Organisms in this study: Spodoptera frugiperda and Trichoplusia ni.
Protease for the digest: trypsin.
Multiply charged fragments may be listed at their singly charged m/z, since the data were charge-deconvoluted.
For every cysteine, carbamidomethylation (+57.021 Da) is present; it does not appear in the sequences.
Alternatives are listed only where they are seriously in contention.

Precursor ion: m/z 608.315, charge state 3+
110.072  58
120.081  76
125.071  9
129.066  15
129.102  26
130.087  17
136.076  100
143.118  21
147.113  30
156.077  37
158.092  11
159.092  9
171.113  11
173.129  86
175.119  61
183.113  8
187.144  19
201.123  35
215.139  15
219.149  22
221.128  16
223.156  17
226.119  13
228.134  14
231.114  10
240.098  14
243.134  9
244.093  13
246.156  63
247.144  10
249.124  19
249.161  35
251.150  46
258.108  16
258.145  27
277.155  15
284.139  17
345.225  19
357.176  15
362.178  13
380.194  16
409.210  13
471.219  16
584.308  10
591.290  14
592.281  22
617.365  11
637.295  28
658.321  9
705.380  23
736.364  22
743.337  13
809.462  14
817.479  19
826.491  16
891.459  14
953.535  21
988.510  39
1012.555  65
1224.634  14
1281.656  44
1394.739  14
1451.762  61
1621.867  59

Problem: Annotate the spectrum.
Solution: 147.113 y_1 +K, 705.380 y_7, 891.459 y_8 +W, 988.510 y_9 +P, 251.150 b_2 +LH, 380.194 b_3 +E, 637.295 b_5 +QE, 736.364 b_6 +V, 129.102 y_1-H2O, 130.087 y_1-NH3, 409.210 b_7-H2O++, 223.156 a_2, 357.176 int. QEV, 110.072 immonium H, 159.092 immonium W

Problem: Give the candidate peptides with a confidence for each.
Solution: LHEQEVVPWLDGSSVK (prob. 0.99)

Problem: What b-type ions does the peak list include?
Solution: b2, b3, b5 and b6.

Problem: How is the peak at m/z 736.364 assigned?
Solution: What appears at m/z 736.364 is b_6, namely the first 6 residues (LHEQEV), charge 1+.

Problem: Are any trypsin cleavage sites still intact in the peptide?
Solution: None present.